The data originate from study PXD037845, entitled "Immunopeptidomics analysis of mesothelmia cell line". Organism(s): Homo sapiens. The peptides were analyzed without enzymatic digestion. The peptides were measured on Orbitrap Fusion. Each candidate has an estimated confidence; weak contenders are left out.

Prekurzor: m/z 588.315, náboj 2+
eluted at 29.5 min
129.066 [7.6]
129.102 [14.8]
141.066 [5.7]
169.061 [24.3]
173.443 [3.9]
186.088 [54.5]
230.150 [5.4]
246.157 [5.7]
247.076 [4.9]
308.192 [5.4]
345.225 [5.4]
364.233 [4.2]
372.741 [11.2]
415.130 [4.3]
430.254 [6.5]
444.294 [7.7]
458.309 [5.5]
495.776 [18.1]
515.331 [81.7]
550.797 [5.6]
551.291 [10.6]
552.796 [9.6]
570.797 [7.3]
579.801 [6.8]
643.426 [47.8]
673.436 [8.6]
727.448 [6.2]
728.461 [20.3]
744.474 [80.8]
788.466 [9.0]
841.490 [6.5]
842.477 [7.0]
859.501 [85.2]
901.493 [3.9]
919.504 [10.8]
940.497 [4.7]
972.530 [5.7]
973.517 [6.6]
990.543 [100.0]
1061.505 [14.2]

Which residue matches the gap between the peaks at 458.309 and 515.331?
Difference 57.022, in line with glycine (G) (residue mass 57.021).

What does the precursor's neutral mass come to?
1174.615 Da, obtained as 2 × (m/z − 1.00728).

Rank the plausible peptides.
GQMDTKGLVRA (99%)

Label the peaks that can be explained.
169.06	b2-NH3
186.09	b2
230.15	internal-TK
246.16	y2
247.08	internal-MD
345.23	y3
372.74	y7²⁺
415.13	b4-NH3
430.25	y8²⁺
458.31	y4
495.78	y9²⁺
515.33	y5
550.80	y10-H2O²⁺
551.29	y10-NH3²⁺
579.80	p-NH3²⁺
643.43	y6
727.45	y7-NH3
744.47	y7
841.49	y8-H2O
842.48	y8-NH3
859.50	y8
972.53	y9-H2O
973.52	y9-NH3
990.54	y9